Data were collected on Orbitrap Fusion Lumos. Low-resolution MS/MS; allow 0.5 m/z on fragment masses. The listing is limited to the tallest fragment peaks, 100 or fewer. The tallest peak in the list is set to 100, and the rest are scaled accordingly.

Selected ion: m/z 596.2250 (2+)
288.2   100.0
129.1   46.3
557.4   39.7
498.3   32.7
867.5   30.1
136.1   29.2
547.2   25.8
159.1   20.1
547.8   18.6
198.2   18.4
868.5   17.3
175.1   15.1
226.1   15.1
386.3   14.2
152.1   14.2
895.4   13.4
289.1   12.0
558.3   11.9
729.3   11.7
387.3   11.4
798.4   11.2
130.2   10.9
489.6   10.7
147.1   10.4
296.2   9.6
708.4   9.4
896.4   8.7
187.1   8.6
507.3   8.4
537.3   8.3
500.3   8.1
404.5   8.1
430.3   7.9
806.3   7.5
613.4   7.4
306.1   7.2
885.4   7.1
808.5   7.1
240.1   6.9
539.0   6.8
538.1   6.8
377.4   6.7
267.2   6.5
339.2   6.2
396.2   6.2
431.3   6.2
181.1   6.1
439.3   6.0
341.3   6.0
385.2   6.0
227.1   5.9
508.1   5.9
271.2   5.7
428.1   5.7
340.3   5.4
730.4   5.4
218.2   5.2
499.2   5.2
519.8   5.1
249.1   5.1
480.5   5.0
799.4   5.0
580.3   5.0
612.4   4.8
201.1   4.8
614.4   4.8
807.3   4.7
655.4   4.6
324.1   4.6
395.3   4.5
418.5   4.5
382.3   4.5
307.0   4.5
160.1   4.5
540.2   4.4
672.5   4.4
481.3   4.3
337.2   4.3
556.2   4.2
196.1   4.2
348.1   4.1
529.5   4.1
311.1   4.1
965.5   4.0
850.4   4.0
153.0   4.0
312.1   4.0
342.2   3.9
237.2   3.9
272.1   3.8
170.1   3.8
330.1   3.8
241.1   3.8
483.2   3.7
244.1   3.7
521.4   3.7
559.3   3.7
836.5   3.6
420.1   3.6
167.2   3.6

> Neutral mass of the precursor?
Result 1190.435 Da; calc: (m/z − 1.00728) × 2.

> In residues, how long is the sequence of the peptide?
The peptide is 10 residues long.

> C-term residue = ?
It is arginine (R).

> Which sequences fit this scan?
KS(ph)S(ph)GDGPDLR (99%)

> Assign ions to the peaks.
{"175.1": "y1+", "198.2": "b2-H3PO4+", "271.2": "y2-NH3+", "288.2": "y2+", "296.2": "b2+", "385.2": "y3-H2O+", "500.3": "y4+", "537.3": "b5-H3PO4+", "540.2": "y5-NH3+", "547.2": "p-H3PO4++", "557.4": "y5+", "558.3": "y5+ 13C", "729.3": "y7+", "730.4": "y7+ 13C", "798.4": "y8-H3PO4+", "799.4": "y8-H3PO4+ 13C", "806.3": "b8-H3PO4+", "807.3": "b8-H3PO4+ 13C", "965.5": "y9-H3PO4+"}

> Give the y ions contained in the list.
y1, y2, y4, y5 and y7.

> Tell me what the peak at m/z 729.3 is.
m/z 729.3: y7+, the last 7 residues (GDGPDLR), charge 1+.

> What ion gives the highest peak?
The signal at m/z 288.2 corresponds to y2+, namely the last 2 residues (LR), charge 1+.